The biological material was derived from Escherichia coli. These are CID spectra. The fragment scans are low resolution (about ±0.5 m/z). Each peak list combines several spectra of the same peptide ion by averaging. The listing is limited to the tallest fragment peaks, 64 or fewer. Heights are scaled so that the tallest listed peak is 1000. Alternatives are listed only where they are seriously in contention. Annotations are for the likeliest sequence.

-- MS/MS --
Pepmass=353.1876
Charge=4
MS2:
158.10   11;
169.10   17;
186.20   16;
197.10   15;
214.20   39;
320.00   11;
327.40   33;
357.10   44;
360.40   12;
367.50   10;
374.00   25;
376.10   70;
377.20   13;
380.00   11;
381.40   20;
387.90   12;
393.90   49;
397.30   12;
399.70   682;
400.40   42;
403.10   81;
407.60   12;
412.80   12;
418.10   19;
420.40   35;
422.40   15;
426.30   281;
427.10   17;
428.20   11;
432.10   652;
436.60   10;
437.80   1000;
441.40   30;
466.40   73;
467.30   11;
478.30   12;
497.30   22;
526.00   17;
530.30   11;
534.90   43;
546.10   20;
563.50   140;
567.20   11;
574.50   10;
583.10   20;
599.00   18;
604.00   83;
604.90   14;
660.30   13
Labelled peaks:
497.30 y4
466.40 y8²⁺
534.90 y9²⁺ +H
357.10 y9³⁺
563.50 y10²⁺ +G
399.70 y11³⁺ +A
214.20 b2 +VN
437.80 y7²⁺ or y12³⁺
Proposed peptides:
* VNAGHGLTYHNVK 99%
Chemical formula: C62H96N20O18 | Theoretical neutral mass: 1408.7211 Da | Protein match: Pyridoxine 5'-phosphate synthase (pdxJ, P0A794) | Residues: 189-201 | Species: Escherichia coli | Order not fixed by the main ion series: V1-N2, G6-Y9, H10-K13